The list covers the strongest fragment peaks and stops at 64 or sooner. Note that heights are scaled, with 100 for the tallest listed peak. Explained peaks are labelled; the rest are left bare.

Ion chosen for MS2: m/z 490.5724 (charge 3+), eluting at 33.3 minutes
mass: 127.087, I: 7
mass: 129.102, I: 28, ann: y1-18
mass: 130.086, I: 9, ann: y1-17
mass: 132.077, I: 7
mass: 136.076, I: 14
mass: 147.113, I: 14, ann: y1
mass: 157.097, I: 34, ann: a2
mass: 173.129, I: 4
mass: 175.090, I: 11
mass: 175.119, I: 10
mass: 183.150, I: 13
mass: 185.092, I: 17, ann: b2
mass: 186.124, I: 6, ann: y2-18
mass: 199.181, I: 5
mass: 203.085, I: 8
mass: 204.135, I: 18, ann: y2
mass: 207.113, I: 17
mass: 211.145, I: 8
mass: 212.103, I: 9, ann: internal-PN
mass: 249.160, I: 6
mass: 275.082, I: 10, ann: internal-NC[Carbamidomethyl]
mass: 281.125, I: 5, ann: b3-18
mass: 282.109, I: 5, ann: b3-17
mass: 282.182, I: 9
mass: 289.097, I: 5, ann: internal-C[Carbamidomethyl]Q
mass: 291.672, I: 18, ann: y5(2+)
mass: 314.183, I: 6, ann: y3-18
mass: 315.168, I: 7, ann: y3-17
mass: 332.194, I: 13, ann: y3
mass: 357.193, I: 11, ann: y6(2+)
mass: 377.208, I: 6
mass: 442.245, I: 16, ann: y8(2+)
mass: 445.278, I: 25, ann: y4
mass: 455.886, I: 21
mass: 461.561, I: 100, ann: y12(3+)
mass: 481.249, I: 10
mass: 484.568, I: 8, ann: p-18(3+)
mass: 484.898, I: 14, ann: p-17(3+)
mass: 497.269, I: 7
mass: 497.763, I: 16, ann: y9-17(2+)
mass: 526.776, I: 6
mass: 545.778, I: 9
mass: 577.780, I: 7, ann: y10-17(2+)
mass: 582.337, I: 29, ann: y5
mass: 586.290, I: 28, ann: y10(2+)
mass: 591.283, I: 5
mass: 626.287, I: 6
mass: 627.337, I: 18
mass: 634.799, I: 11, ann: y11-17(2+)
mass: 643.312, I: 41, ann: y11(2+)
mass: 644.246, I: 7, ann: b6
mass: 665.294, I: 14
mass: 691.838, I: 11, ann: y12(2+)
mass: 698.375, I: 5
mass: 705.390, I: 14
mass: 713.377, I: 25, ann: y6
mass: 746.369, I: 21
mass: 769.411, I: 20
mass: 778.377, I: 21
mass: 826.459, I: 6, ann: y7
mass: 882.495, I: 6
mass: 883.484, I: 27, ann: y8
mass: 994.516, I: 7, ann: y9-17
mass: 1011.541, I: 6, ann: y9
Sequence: SPNC[Carbamidomethyl]QGLMHLQGK - near certain
Modifications: carbamidomethylation on C4 | Elemental formula: C60H100N20O19S2 | Calculated mass: 1468.6915 Da | Mass error: +2.6 ppm | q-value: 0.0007 | Measured neutral mass: 1468.695 Da

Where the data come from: The origin of the sample is Cricetulus griseus. Sample conditions: strain: CHO-K1GS (non-antibody producing); material: cell pellet; medium: CD FortiCHO with 4 mM L-glutamine; treatment: cycloheximide before harvest; dose: 100 µg/ml for 5 min; time: 96 h (exponential phase). The proteins had been digested by trypsin. Instrument: Orbitrap Eclipse, HCD.